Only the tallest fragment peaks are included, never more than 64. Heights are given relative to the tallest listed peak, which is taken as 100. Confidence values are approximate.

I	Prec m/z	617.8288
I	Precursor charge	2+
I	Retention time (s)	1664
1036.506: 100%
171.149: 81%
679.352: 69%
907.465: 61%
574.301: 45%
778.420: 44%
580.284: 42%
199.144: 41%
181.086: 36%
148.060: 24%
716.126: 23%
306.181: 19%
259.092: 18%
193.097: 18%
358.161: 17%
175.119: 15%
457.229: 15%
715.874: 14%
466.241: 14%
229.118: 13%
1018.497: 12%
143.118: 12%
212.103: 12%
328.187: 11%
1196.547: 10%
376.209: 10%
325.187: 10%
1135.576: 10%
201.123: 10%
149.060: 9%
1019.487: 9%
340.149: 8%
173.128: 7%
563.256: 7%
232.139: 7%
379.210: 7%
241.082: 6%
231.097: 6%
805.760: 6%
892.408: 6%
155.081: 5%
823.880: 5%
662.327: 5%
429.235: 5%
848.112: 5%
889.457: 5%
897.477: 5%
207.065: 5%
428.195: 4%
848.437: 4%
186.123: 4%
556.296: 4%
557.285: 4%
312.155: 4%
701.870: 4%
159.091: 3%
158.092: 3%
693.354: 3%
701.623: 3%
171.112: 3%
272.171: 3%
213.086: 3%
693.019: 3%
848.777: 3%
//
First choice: VVEEVVNSFGR, 0.99
Elemental formula: C54H87N15O18; Intensity explained: 66%; Bond coverage: 10 of 10; Observed mass: 1233.643 Da; Residues whose order the peaks leave open: none
Assigned peaks: {"175.119": "y1", "232.139": "y2", "379.210": "y3", "466.241": "y4", "580.284": "y5", "679.352": "y6", "778.420": "y7", "907.465": "y8", "1036.506": "y9", "1135.576": "y10", "199.144": "b2", "328.187": "b3", "457.229": "b4", "556.296": "b5", "158.092": "y1-NH3", "563.256": "y5-NH3", "662.327": "y6-NH3", "889.457": "y8-H2O", "1018.497": "y9-H2O", "1019.487": "y9-NH3", "171.149": "a2", "429.235": "a4", "201.123": "int. VE-CO", "229.118": "int. VE", "231.097": "int. EE-CO", "241.082": "int. EE-H2O", "259.092": "int. EE", "340.149": "int. VEE-H2O", "358.161": "int. VEE"}

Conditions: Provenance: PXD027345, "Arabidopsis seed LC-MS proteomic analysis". The sample analysed here came from Arabidopsis thaliana. Conditions of this sample: strain: Columbia-0; material: germinating seeds; genotype: wild type; extract: total protein, chloroform/methanol precipitation, tryptic digest. Enzymatic digestion was performed using trypsin. The measurements used Q Exactive HF as the mass spectrometer and HCD for fragmentation.